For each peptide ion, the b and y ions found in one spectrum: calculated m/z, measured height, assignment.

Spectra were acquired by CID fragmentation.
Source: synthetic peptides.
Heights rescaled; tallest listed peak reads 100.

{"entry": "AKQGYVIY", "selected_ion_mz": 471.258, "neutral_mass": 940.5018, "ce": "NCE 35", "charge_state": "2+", "mz": [182.081, 200.139, 295.165, 328.198, 380.721, 385.219, 394.234, 548.283, 557.297, 614.318, 647.351, 742.377, 760.435], "i": [51.0, 7.0, 22.0, 2.0, 16.0, 4.0, 10.0, 17.0, 5.0, 2.0, 31.0, 17.0, 100.0], "label": ["y(1)", "b(2)", "y(2)", "b(3)", "b(7)²⁺", "b(4)", "y(3)", "b(5)", "y(4)", "y(5)", "b(6)", "y(6)", "b(7)"]}

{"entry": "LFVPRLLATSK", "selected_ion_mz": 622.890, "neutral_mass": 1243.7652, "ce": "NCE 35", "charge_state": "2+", "mz": [234.145, 260.160, 261.160, 335.193, 360.228, 363.737, 406.230, 443.279, 457.281, 492.814, 506.321, 519.314, 549.837, 566.348, 613.382, 632.398, 726.466, 788.499, 839.550, 885.552, 910.587, 984.620, 1011.635, 1098.667, 1131.688], "i": [15.0, 1.0, 38.0, 9.0, 5.0, 2.0, 9.0, 33.0, 2.0, 31.0, 2.0, 5.0, 2.0, 11.0, 100.0, 2.0, 5.0, 4.0, 23.0, 99.0, 30.0, 32.0, 30.0, 25.0, 3.0], "label": ["y(2)", "y(5)²⁺", "b(2)", "y(3)", "b(3)", "b(6)²⁺", "y(4)", "y(8)²⁺", "b(4)", "y(9)²⁺", "b(9)²⁺", "y(5)", "b(10)²⁺", "y(10)²⁺", "b(5)", "y(6)", "b(6)", "y(7)", "b(7)", "y(8)", "b(8)", "y(9)", "b(9)", "b(10)", "y(10)"]}

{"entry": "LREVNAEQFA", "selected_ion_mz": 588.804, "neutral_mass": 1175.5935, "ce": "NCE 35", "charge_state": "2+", "mz": [237.123, 270.192, 342.195, 365.182, 399.235, 406.717, 470.746, 494.225, 498.303, 532.262, 544.280, 565.262, 612.346, 679.305, 683.383, 778.373, 812.426, 907.416, 940.485], "i": [31.0, 5.0, 5.0, 9.0, 3.0, 4.0, 28.0, 7.0, 15.0, 7.0, 100.0, 9.0, 14.0, 13.0, 19.0, 2.0, 32.0, 5.0, 83.0], "label": ["y(2)", "b(2)", "b(6)²⁺", "y(3)", "b(3)", "b(7)²⁺", "b(8)²⁺", "y(4)", "b(4)", "y(9)²⁺", "b(9)²⁺", "y(5)", "b(5)", "y(6)", "b(6)", "y(7)", "b(7)", "y(8)", "b(8)"]}

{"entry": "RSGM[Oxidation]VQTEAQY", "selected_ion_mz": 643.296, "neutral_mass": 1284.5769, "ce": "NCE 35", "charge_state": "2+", "mz": [310.140, 381.177, 448.197, 453.211, 488.729, 510.219, 547.266, 552.759, 611.267, 675.324, 739.326, 776.372, 838.394, 905.415, 976.452, 985.430, 1104.510], "i": [10.0, 6.0, 4.0, 6.0, 29.0, 2.0, 10.0, 100.0, 16.0, 17.0, 5.0, 7.0, 2.0, 26.0, 28.0, 1.0, 5.0], "label": ["y(2)", "y(3)", "b(4)", "b(8)²⁺", "b(9)²⁺", "y(4)", "b(5)", "b(10)²⁺", "y(5)", "b(6)", "y(6)", "b(7)", "y(7)", "b(8)", "b(9)", "y(8)", "b(10)"]}

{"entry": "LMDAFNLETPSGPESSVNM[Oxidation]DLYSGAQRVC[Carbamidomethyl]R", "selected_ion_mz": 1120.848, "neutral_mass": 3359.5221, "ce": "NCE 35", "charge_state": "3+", "mz": [360.159, 467.238, 548.769, 578.264, 605.311, 662.825, 692.307, 789.415, 793.364, 805.391, 842.898, 886.414, 929.930, 933.468, 934.434, 1035.482, 1042.978, 1071.489, 1096.532, 1132.534, 1163.531, 1209.616, 1219.566, 1276.588, 1278.576, 1335.118, 1392.140, 1464.163, 1465.674, 1501.193, 1502.683, 1558.706, 1585.721], "i": [1.0, 2.0, 2.0, 1.0, 4.0, 2.0, 2.0, 4.0, 5.0, 6.0, 2.0, 4.0, 6.0, 2.0, 6.0, 10.0, 6.0, 11.0, 4.0, 9.0, 100.0, 3.0, 2.0, 1.0, 46.0, 19.0, 25.0, 1.0, 10.0, 2.0, 2.0, 7.0, 1.0], "label": ["b(3)", "y(8)²⁺", "y(9)²⁺", "b(5)", "y(10)²⁺", "y(11)²⁺", "b(6)", "y(6)", "y(13)²⁺", "b(7)", "y(14)²⁺", "y(15)²⁺", "y(16)²⁺", "y(8)", "b(8)", "b(9)", "y(18)²⁺", "y(19)²⁺", "y(9)", "b(10)", "y(21)²⁺", "y(10)", "b(11)", "b(12)", "y(23)²⁺", "y(24)²⁺", "y(25)²⁺", "b(27)²⁺", "y(26)²⁺", "y(27)²⁺", "b(14)", "y(28)²⁺", "y(13)"]}

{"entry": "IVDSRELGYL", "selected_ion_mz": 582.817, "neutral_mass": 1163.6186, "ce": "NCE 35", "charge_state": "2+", "mz": [213.160, 295.165, 328.187, 352.187, 415.219, 435.738, 465.271, 517.269, 526.275, 571.320, 700.362, 750.414, 813.446, 837.446, 870.468, 952.473, 1033.531, 1051.542], "i": [10.0, 9.0, 4.0, 10.0, 2.0, 1.0, 4.0, 100.0, 11.0, 5.0, 7.0, 2.0, 43.0, 4.0, 17.0, 50.0, 21.0, 1.0], "label": ["b(2)", "y(2)", "b(3)", "y(3)", "b(4)", "b(8)²⁺", "y(4)", "b(9)²⁺", "y(9)²⁺", "b(5)", "b(6)", "y(6)", "b(7)", "y(7)", "b(8)", "y(8)", "b(9)", "y(9)"]}